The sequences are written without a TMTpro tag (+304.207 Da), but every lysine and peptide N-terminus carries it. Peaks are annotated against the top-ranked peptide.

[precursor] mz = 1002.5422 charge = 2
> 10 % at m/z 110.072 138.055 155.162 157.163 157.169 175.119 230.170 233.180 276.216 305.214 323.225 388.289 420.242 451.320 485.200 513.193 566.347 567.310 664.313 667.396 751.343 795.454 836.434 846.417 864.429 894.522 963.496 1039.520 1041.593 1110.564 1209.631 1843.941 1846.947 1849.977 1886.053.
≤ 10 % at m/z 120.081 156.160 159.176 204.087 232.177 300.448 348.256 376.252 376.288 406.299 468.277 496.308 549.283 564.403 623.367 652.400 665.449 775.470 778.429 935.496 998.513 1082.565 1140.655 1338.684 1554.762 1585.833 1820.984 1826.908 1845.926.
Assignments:
120.08  imm. F
305.21  cleaved tag
420.24  b1
451.32  y1
549.28  b2
566.35  y2
664.31  b3
667.40  y3
751.34  b4
778.43  y4-NH3
795.45  y4
836.43  a5
846.42  b5-H2O
864.43  b5
894.52  y5
935.50  a6
963.50  b6
1041.59  y6
1082.57  a7
1110.56  b7
1140.66  y7
1209.63  b8
Possible identities:
1) N[+0.9840]EDSLVFVQTDK, 0.99
Mods: deamidation on N1
Theoretical neutral mass: 2003.0708 Da
Precursor mass error: -0.5 ppm
Cleavages seen: 11 of 11
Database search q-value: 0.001
Protein match: Alpha-2-macroglobulin (A2M, P01023)
Residues: 124-135
Taxon: Homo sapiens
Neutral mass: 2003.070 Da
Order taken from the database: none

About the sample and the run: Organism of origin: Homo sapiens. The peptides result from digestion with trypsin. What were the spectra measured on? Q Exactive HF-X. Fragment m/z values are singly charged equivalents where a charge could be assigned, and as recorded otherwise.